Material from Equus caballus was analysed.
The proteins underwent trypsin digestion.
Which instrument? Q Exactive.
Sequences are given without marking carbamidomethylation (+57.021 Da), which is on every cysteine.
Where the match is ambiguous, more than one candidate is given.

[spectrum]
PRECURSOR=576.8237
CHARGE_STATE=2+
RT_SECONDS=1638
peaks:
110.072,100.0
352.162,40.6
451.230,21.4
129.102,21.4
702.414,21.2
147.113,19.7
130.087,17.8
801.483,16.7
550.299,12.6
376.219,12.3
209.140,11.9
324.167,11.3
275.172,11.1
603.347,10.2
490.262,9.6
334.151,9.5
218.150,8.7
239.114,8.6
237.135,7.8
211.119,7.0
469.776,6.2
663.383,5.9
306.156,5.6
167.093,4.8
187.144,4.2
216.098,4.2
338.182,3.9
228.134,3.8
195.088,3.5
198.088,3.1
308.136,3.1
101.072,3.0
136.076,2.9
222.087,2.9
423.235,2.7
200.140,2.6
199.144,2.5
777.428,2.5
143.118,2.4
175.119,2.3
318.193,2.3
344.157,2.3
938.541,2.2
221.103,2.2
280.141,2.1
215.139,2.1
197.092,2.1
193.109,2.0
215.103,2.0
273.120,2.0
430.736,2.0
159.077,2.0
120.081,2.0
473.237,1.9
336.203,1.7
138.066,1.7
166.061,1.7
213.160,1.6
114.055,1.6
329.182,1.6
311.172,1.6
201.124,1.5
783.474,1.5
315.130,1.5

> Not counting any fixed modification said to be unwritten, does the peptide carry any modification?
Yes, the following: acetylation on the N-terminus.

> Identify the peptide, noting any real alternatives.
[Acetyl]-ATHVVLNTGAK - 99%

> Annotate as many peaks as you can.
* 147.113 = y1
* 218.150 = y2
* 275.172 = y3
* 376.219 = y4
* 490.262 = y5
* 603.347 = y6
* 702.414 = y7
* 801.483 = y8
* 938.541 = y9
* 469.776 = y9²⁺
* 114.055 = b1
* 215.103 = b2
* 352.162 = b3
* 451.230 = b4
* 550.299 = b5
* 663.383 = b6
* 777.428 = b7
* 129.102 = y1-H2O
* 130.087 = y1-NH3
* 200.140 = y2-H2O
* 201.124 = y2-NH3
* 473.237 = y5-NH3
* 783.474 = y8-H2O
* 197.092 = b2-H2O
* 334.151 = b3-H2O
* 430.736 = b8-H2O²⁺
* 324.167 = a3
* 423.235 = a4
* 159.077 = internal-TG
* 198.088 = internal-NT-H2O
* 199.144 = internal-VV
* 209.140 = internal-HV-CO
* 211.119 = internal-TH-CO
* 213.160 = internal-VL
* 216.098 = internal-NT
* 221.103 = internal-TH-H2O
* 228.134 = internal-LN
* 237.135 = internal-HV
* 239.114 = internal-TH
* 273.120 = internal-NTG
* 311.172 = internal-LNT-H2O
* 329.182 = internal-LNT
* 336.203 = internal-HVV
* 338.182 = internal-THV
* 344.157 = internal-NTGA
* 110.072 = immonium H

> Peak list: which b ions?
b1, b2, b3, b4, b5, b6 and b7.

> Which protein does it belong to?
Aldo-keto reductase family 1 member B1 (AKR1B1, A0A3Q2HCD2), residues 35 to 45.

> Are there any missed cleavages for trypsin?
None present.